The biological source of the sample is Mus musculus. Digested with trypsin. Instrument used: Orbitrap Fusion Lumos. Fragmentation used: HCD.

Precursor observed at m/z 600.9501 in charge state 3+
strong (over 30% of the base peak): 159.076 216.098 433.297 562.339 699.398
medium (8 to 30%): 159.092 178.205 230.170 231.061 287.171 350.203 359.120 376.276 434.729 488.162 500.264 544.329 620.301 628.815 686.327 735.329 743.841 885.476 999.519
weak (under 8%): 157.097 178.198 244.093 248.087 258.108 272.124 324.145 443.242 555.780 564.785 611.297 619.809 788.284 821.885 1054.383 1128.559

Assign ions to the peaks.
157.10 [internal GV], 159.08 [b2], 159.09 [W immonium], 216.10 [b3], 230.17 [whole tag], 231.06 [internal DD], 244.09 [internal DQ], 258.11 [internal QE], 272.12 [internal GVD], 324.15 [internal WH], 350.20 [y4 2+], 359.12 [internal DDQ], 376.28 [y1], 433.30 [y2], 434.73 [y5-NH3 2+], 443.24 [y5 2+], 488.16 [internal DDQE], 500.26 [y6 2+], 544.33 [y3-H2O], 555.78 [y7-H2O 2+], 562.34 [y3], 564.79 [y7 2+], 619.81 [y8-H2O 2+], 620.30 [y8-NH3 2+], 628.82 [y8 2+], 686.33 [y9 2+], 699.40 [y4], 735.33 [y10-NH3 2+], 743.84 [y10 2+], 821.89 [y12 2+], 885.48 [y5], 999.52 [y6], 1128.56 [y7]

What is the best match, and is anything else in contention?
SAGVDDQENWHEGK[TMT6plex] (prob. 0.99)

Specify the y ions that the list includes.
y1, y2, y3, y4, y5, y6, y7, y8, y9, y10 and y12.

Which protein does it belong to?
Cytosol aminopeptidase (Lap3, Q9CPY7), residues 105 to 118.